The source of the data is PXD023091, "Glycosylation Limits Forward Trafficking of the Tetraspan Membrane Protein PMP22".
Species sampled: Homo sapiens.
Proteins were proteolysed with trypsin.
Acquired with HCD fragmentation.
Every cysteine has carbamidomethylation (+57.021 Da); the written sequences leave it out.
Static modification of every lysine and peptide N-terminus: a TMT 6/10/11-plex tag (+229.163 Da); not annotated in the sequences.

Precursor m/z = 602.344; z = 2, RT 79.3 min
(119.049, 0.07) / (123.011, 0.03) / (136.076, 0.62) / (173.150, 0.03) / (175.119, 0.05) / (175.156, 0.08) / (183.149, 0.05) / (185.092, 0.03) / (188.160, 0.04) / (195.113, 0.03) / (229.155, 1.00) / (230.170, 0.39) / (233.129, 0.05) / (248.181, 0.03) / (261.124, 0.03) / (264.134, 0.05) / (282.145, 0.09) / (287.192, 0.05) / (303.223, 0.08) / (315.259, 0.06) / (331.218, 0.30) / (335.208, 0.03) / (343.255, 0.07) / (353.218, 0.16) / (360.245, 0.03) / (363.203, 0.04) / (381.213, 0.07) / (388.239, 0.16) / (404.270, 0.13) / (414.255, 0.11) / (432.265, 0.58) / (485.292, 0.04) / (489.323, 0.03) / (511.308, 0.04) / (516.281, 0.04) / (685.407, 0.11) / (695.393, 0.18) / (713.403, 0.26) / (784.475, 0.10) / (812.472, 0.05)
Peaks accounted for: y2 229.155, b1 331.218, b2 432.265, b5 713.403, b6 812.472, b2-H2O 414.255, b3-H2O 511.308, b5-H2O 695.393, a1 303.223, a2 404.270, a5 685.407, a6 784.475, internal PS 185.092, internal PP 195.113, internal YP-CO 233.129, internal YP 261.124, internal PPS-H2O 264.134, internal PPS 282.145, internal PPSV 381.213, imm Y 136.076, whole tag 230.170
Likeliest peptide: TTPPSVYPL
Reliability: 99%
Also possible: nothing close
Elemental formula: C54[13C]4H91N10[15N]O16
Monoisotopic mass: 1202.6750 Da
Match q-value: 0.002
Precursor neutral mass: 1202.673 Da
Cleavage: one end was not made by the enzyme